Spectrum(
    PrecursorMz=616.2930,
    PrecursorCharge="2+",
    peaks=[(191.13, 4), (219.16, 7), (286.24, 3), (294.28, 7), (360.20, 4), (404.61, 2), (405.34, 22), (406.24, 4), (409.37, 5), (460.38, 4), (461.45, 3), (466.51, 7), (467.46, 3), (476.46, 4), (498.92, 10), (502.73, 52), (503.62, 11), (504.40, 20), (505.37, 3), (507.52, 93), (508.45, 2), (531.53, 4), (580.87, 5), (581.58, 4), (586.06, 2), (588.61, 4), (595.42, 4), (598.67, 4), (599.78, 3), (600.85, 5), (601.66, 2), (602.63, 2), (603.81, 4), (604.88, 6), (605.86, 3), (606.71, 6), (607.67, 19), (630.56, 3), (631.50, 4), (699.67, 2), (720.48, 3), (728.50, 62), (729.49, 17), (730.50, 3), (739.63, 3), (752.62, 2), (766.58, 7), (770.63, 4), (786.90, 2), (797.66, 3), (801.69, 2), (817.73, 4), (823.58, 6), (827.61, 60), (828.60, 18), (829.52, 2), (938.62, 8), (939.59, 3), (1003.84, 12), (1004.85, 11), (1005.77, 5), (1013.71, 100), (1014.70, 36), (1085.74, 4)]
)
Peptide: AFWVDFGDFK (prob. 99%)
Chemical formula: C62H78N12O15 | Precursor mass error: +0.4 ppm | Precursor neutral mass: 1230.571 Da
Annotation: 294.28 is y2, 405.34 is b3, 406.24 is b3 iso1, 409.37 is y3, 466.51 is y4, 467.46 is y4 iso1, 476.46 is a4, 504.40 is b4, 505.37 is b4 iso1, 507.52 is y8++, 595.42 is y5-H2O, 607.67 is prec-H2O++, 728.50 is y6, 729.49 is y6 iso1, 766.58 is b6, 823.58 is b7, 827.61 is y7, 828.60 is y7 iso1, 938.62 is b8, 939.59 is b8 iso1, 1013.71 is y8, 1014.70 is y8 iso1, 1085.74 is b9

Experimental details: Sample source (organism): Selaginella moellendorffii. Conditions of this sample: run type: fraction series; material: green tissue; extract: native protein extract, size exclusion chromatography; fraction: SEC fraction 23. Digested with trypsin. MS/MS acquired on Orbitrap Fusion Lumos. The fragment scans are low resolution (about ±0.5 m/z).